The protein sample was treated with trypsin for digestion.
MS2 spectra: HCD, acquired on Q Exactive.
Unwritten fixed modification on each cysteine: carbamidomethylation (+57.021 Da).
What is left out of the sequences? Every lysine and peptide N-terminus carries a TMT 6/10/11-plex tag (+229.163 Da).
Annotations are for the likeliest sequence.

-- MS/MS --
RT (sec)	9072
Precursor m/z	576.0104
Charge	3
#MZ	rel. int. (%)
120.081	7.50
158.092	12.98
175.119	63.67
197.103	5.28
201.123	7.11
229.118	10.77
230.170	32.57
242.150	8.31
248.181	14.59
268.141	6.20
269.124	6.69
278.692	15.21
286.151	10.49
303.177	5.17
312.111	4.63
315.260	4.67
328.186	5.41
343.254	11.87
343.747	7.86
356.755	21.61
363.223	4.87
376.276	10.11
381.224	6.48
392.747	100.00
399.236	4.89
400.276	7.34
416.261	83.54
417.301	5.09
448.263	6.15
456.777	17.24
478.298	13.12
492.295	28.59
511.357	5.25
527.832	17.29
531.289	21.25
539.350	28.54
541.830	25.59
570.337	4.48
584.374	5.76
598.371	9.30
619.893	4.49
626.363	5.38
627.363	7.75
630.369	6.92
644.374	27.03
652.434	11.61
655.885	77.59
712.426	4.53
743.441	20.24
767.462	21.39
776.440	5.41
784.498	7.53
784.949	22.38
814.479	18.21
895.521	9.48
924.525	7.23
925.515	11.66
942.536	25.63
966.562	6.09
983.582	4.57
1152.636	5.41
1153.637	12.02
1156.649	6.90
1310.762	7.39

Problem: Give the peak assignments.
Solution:
158.092 → y1-17
175.119 → y1
201.123 → int LD-28
229.118 → int LD
230.170 → cleaved tag
242.150 → int LQ
278.692 → b3^2
286.151 → y2-17
303.177 → y2
315.260 → a1
328.186 → int VLD
343.254 → b1
363.223 → y6-18^2
392.747 → b5^2
399.236 → y3-17
400.276 → b2
416.261 → y3
448.263 → b6-17^2
456.777 → b6^2
492.295 → b7^2
531.289 → y4
539.350 → b3-17
541.830 → b8^2
570.337 → p-17^3
598.371 → b9^2
626.363 → y5-18
644.374 → y5
652.434 → b4-17
655.885 → b10^2
712.426 → b11^2
743.441 → y6
767.462 → b5-17
814.479 → y7
895.521 → b6-17
924.525 → y8-18
925.515 → y8-17
942.536 → y8
966.562 → b7-17
983.582 → b7
1152.636 → y10-18
1310.762 → b10

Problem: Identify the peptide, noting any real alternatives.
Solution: LGRLDQAVLDLQR - almost certain, 99%

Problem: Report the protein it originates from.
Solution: Protein unc-45 homolog A (UNC45A, Q9H3U1), residues 105 to 117.

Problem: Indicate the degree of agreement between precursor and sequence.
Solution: theoretical_mz=576.0106; error=-0.4 ppm.

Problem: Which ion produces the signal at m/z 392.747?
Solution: The m/z 392.747 peak is b5^2, meaning the first 5 residues (LGRLD), charge 2+.

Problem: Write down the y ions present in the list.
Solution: y1, y2, y3, y4, y5, y6, y7 and y8.